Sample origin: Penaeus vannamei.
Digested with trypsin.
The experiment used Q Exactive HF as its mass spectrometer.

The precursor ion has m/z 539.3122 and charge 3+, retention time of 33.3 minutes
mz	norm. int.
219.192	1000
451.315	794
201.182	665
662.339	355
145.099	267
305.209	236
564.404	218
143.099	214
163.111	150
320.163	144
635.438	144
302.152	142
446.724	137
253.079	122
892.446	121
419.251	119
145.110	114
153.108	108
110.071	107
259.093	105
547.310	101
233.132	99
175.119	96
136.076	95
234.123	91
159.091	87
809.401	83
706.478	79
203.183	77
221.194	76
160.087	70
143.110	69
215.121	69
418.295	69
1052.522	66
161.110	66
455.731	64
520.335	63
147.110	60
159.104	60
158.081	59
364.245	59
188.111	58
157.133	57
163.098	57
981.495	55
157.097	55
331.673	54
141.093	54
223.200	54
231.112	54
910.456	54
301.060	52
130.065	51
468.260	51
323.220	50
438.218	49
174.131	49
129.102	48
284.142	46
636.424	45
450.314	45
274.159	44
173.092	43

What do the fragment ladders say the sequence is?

At charge 3+, a precursor m/z of 539.3122 gives a neutral mass of 1614.915 Da.

y ladder (C-terminus first), start = water + proton (19.018):
y1 451.315: +432.297 = K(+304.21)
y2 564.404: +113.089 = L/I
y3 635.438: +71.034 = A
y4 706.478: +71.040 = A
MH+ - last y ion: 909.44 = a gap that this step does not resolve

Starting from a proton (1.007), the b series reads from the N-terminus:
b1 419.251: +418.244 = N with the terminal +304.21
b2 547.310: +128.059 = Q
b3 662.339: +115.029 = D
b4 809.401: +147.062 = F
b5 910.456: +101.055 = T
b6 981.495: +71.039 = A
b7 1052.522: +71.027 = A
Beyond the last b ion, up to the whole peptide (MH+, less water): 545.39 = maybe K(+304.21) + L/I; order not shown

The matching sequence is (+304.21)-NQDFTAAIK(+304.21), which has a calculated mass of 1614.919 Da. Telling L from I takes more than these masses.

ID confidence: 99%
Marked peaks: whole tag (305.209) | b1 (419.251) | y1 (451.315) | b2 (547.310) | y2 (564.404) | y3 (635.438) | b3 (662.339) | y4 (706.478) | b4 (809.401) | b5-H2O (892.446) | b5 (910.456) | b6 (981.495) | b7 (1052.522)